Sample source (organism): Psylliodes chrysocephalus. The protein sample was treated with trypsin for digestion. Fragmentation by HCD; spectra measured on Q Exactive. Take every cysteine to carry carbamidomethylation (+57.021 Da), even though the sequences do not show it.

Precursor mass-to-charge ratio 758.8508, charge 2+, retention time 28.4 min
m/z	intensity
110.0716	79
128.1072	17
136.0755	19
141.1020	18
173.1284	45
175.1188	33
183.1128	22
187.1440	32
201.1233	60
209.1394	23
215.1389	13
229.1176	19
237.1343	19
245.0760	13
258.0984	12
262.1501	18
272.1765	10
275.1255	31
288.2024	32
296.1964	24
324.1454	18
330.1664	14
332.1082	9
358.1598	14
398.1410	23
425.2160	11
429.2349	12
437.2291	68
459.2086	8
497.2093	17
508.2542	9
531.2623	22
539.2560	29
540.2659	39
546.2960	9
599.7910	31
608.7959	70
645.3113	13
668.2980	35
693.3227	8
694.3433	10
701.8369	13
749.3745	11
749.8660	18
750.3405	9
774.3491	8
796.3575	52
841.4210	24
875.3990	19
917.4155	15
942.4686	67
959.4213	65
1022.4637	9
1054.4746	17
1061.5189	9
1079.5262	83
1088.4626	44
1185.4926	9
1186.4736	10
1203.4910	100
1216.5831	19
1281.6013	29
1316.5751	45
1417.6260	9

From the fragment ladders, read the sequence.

The neutral mass of the precursor (m/z 758.8508, 2+) is 1515.687 Da.

Take water plus a proton (19.018) as the start and read the y series from the C-terminus:
y1 175.1188: +156.1010 = R
y2 262.1501: +87.0313 = S
y3 425.2160: +163.0659 = Y
y4 539.2560: +114.0400 = N
y5 668.2980: +129.0420 = E
y6 796.3575: +128.0595 = Q
y7 959.4213: +163.0638 = Y
y8 1088.4626: +129.0413 = E
y9 1203.4910: +115.0284 = D
y10 1316.5751: +113.0841 = L/I
y11 1417.6260: +101.0509 = T
Gap from the last y ion to MH+: 99.07 = V

b series | from N-terminus | start H+ (1.007):
b2 201.1233: +200.1160 = possibly L/I + S, or T + V (order not shown)
b4 429.2349: +228.1116 = possibly D + L/I, or E + V, or M + P (order not shown)

So the match is VTIDEYQENYSR, and its mass works out to 1515.684 Da. Telling L from I takes more than these masses.

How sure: firm
Peaks accounted for: 1203.4910 (y9) | 959.4213 (y7) | 201.1233 (b2) | 796.3575 (y6) | 1316.5751 (y10) | 173.1284 (a2) | 1088.4626 (y8) | 540.2659 (b5-H2O) | 668.2980 (y5) | 175.1188 (y1) | 187.1440 (int(TI-CO)) | 539.2560 (y4) | 296.1964 (b3-H2O) | 183.1128 (b2-H2O) | 229.1176 (int(ID)) | 136.0755 (imm(Y)) | 262.1501 (y2) | 358.1598 (int(IDE)) | 330.1664 (int(TID)) | 245.0760 (int(DE)) | 215.1389 (int(TI)) | 429.2349 (b4) | 425.2160 (y3) | 1186.4736 (y9-NH3) | 750.3405 (prec-NH3++) | 1417.6260 (y11) | 459.2086 (int(TIDE))